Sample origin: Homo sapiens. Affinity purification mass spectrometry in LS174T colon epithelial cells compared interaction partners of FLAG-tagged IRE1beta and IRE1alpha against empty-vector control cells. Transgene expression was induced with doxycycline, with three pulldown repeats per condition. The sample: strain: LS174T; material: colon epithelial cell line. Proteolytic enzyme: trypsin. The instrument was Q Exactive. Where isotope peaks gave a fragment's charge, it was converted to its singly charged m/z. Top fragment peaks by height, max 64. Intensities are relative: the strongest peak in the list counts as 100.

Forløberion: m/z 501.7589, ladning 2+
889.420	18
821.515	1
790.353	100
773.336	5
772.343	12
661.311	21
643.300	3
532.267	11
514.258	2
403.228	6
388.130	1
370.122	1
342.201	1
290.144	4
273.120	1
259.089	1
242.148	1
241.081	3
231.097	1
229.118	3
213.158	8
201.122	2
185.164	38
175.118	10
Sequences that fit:
1. LVEEELDR (prob. 99%)
Mods: none; Calculated mass: 1001.5029 Da; Precursor mass error: +0.3 ppm; Observed mass: 1001.503 Da; Cleavage: one end was not made by the enzyme; Residues the ladder does not order: none
Matched peaks:
889.420	18 y(7)
821.515	1 ?
790.353	100 y(6)
773.336	5 ?
772.343	12 y(6)-H2O
661.311	21 y(5)
643.300	3 y(5)-H2O
532.267	11 y(4)
514.258	2 y(4)-H2O
403.228	6 y(3)
388.130	1 internal EEE
370.122	1 internal EEE-H2O
342.201	1 b(3)
290.144	4 y(2)
273.120	1 y(2)-NH3
259.089	1 internal EE
242.148	1 ?
241.081	3 internal EE-H2O
231.097	1 internal EE-CO
229.118	3 internal VE
213.158	8 b(2)
201.122	2 internal VE-CO
185.164	38 a(2)
175.118	10 y(1)